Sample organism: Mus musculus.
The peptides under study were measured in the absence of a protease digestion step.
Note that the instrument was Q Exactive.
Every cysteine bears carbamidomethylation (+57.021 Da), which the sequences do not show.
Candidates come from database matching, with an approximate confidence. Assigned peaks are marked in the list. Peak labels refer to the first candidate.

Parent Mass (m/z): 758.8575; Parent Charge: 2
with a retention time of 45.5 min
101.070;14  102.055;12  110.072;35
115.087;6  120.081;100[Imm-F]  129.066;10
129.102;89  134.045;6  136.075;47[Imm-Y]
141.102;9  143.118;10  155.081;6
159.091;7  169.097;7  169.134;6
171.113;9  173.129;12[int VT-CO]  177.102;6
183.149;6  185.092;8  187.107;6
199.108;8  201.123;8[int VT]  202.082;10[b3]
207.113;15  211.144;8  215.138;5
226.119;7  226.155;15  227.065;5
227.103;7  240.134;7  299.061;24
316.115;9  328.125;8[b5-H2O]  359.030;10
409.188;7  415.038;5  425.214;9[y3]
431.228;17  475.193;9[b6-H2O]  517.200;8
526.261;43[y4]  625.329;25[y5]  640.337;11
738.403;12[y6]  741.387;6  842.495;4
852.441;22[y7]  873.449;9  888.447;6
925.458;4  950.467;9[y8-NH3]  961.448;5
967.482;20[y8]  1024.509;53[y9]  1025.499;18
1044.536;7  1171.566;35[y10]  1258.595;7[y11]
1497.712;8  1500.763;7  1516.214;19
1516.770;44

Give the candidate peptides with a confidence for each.
SGGGSFGDNLVTRSY
Reliability: near certain
Alternative assignments: -

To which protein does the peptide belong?
Prelamin-A/C (Lmna, P48678), residues 633 to 647 (shared; other genes: 1).

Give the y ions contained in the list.
y3, y4, y5, y6, y7, y8, y9, y10 and y11.